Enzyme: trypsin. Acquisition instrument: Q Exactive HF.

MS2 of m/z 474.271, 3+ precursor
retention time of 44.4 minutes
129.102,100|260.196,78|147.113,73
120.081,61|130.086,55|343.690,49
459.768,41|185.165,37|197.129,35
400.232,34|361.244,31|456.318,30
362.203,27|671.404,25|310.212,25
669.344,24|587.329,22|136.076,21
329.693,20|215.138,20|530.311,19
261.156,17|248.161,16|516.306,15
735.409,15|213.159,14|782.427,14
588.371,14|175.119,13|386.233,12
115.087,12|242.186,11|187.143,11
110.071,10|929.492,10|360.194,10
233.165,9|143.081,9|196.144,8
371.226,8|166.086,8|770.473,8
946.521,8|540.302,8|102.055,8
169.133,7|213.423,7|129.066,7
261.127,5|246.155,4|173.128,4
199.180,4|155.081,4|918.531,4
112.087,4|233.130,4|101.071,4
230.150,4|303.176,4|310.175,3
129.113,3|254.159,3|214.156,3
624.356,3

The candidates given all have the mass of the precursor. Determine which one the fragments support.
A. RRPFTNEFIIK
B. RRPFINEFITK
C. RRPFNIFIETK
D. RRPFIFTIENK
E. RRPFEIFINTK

E, which is RRPFEIFINTK. Number of matched b and y ions: 4 for A, 4 for B, 3 for C, 5 for D and 8 for E.

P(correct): 0.90
Fragment matches:
102.055 → immonium E
112.087 → immonium R-17
120.081 → immonium F
129.102 → y1-18
129.113 → a1
130.086 → y1-17
147.113 → y1
230.150 → y2-18
248.161 → y2
343.690 → b5(2+)
362.203 → y3
400.232 → b6(2+)
530.311 → b8(2+)
540.302 → b4-17
587.329 → b9(2+)
669.344 → b5-17
782.427 → b6-17
918.531 → a7
929.492 → b7-17
946.521 → b7